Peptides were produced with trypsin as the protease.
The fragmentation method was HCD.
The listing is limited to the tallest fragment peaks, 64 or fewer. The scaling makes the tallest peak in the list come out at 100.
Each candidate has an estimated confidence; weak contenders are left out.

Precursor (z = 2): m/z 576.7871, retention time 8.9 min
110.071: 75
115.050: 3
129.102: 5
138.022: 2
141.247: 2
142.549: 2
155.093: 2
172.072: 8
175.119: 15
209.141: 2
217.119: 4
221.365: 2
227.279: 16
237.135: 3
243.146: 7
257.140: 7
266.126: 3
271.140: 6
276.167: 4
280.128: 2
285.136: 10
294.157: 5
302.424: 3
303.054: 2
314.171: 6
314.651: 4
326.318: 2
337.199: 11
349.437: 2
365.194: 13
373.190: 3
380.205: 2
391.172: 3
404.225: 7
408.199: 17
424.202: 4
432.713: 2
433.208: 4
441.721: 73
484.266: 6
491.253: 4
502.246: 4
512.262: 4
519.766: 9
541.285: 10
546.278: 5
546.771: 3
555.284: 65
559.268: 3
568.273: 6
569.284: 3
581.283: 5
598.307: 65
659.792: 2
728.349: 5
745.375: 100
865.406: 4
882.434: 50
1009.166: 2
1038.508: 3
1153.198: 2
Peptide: [+43.0058]-AGVHFGHQTR 85%
Monoisotopic mass: 1151.5584 Da
Explained intensity: 73%
Bond coverage: 9 of 9
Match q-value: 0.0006
Assignments: 175.119 y1 +R, 276.167 y2 +T, 404.225 y3 +Q, 541.285 y4 +H, 598.307 y5 +G, 745.375 y6 +F, 373.190 y6(2+), 882.434 y7 +H, 441.721 y7(2+), 491.253 y8(2+) +V, 519.766 y9(2+) +G, 115.050 b1 +[+43.0058]-A, 172.072 b2 +G, 271.140 b3 +V, 408.199 b4 +H, 581.283 y5-NH3, 728.349 y6-NH3, 865.406 y7-NH3, 432.713 y7-H2O(2+), 433.208 y7-NH3(2+), 243.146 a3, 380.205 a4, 568.273 precursor-NH3(2+), 209.141 internal-VH-CO, 237.135 internal-VH, 257.140 internal-HF-CO, 266.126 internal-HQ, 285.136 internal-HF, 294.157 internal-GVH, 110.071 imm(H)